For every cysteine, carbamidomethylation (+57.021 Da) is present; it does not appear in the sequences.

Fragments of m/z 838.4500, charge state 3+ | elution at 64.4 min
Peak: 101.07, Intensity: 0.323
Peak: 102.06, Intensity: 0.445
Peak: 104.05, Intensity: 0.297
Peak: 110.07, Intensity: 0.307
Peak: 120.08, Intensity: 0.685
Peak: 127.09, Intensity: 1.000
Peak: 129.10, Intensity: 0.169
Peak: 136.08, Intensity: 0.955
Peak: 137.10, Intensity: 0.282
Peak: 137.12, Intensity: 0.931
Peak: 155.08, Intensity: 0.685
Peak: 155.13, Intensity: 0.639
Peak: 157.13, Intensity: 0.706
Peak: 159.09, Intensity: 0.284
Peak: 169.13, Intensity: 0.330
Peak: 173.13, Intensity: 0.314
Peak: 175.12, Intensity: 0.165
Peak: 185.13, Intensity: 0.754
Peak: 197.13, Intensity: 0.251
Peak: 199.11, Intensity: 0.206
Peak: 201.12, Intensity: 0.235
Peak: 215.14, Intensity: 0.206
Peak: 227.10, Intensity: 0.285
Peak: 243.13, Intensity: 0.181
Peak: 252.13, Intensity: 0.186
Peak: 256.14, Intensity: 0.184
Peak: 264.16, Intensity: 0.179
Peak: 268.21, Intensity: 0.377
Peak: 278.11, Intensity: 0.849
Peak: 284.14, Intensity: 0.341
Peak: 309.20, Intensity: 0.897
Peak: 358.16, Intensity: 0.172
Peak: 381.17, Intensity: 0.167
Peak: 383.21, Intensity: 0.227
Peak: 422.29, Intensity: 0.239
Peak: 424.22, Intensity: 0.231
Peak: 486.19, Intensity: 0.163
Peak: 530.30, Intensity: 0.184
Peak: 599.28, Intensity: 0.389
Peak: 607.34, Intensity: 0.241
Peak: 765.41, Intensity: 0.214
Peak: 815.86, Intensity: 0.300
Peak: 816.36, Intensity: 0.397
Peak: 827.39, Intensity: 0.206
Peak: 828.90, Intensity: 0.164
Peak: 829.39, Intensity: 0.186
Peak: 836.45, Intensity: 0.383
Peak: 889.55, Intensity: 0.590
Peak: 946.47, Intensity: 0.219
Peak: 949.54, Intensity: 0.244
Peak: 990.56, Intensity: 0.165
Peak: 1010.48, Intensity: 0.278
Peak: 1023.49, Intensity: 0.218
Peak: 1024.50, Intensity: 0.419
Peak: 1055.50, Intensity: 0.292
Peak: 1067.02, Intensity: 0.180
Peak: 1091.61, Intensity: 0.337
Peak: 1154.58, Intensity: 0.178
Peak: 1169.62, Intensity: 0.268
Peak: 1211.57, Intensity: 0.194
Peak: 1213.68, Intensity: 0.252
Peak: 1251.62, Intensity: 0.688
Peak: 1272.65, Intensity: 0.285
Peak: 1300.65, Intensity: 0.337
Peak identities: y1 +K(+8) (155.13), y2 +L (268.21), y10 (1213.68), y10^2 (607.34), b4 (424.22), b7 +LVE (765.41), b7^2 (383.21), b8 +A (836.45), b9 +L (949.54), b11 +YG (1169.62), b12 +M (1300.65), b18^2 (1010.48), b19^2 +I (1067.02), y1-H2O (137.12), a12 (1272.65), NNQE internal (486.19), imm Q (101.07), imm E (102.06), imm M (104.05), imm H (110.07), imm Y (136.08)
Suggested sequence: R(+10)AADLVEALYGMPHNNQEIILK(+8) - fairly high, 90%
Modified residues: a heavy SILAC label on R1 and a heavy SILAC label on K22
Formula: C98[13C]12H179N25[15N]6O33S
Calculated mass: 2512.3227 Da
Error: +2.2 ppm
Bond coverage: 10 of 21
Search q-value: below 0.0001
Neutral mass: 2512.328 Da

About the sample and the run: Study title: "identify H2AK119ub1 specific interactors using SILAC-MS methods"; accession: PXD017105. The material is from Homo sapiens. Recorded for this sample: strain: HEK293T; material: nuclear extract pull-down; extract: mononucleosome pull-down, in-gel digest; bait: H2AK119ub1 mononucleosome and unmodified H2A mononucleosome mixed. For digestion, trypsin was used. Note that the data were acquired on Q Exactive with HCD fragmentation.